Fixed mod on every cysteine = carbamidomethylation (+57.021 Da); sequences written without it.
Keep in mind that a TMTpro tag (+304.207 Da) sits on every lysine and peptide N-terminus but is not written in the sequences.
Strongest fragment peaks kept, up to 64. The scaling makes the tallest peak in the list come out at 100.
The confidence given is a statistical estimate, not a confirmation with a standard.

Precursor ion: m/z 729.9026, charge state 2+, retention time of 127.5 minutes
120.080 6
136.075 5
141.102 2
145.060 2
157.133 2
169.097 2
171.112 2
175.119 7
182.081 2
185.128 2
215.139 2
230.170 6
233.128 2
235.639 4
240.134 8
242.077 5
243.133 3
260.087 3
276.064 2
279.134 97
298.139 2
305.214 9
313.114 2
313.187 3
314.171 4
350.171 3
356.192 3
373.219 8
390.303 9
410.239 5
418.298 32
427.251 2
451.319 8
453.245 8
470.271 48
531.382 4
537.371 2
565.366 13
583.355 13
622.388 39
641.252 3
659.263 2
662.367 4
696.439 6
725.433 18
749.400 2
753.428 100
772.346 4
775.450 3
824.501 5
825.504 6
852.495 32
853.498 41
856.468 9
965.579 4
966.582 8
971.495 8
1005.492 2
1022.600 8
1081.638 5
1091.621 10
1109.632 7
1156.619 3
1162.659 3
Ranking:
1) LFGMVLGSAPY (99%)
Mods: only the fixed ones
Precursor error: -0.5 ppm
Cleavages seen: 10 of 10
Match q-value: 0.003
Protein's organism: Mus musculus
Neutral mass: 1457.791 Da
Order not fixed by the main ion series: none
Ions assigned:
753.43	b4
279.13	y2
622.39	b3
852.50	b5
418.30	b1
725.43	a4
565.37	b2
1091.62	b8-H2O
390.30	a1
305.21	cleaved tag
1022.60	b7
1109.63	b8
120.08	imm. F
136.08	imm. Y
824.50	a5
1081.64	a8
965.58	b6
350.17	y3
1162.66	b9-H2O
182.08	y1
141.10	int(AP-CO)
537.37	a2
145.06	int(GS)
171.11	int(LG)
169.10	int(AP)

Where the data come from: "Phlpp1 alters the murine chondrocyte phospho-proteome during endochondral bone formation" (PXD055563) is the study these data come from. This sample is of Mus musculus origin. The protease used was trypsin. Spectra from Orbitrap Fusion Lumos.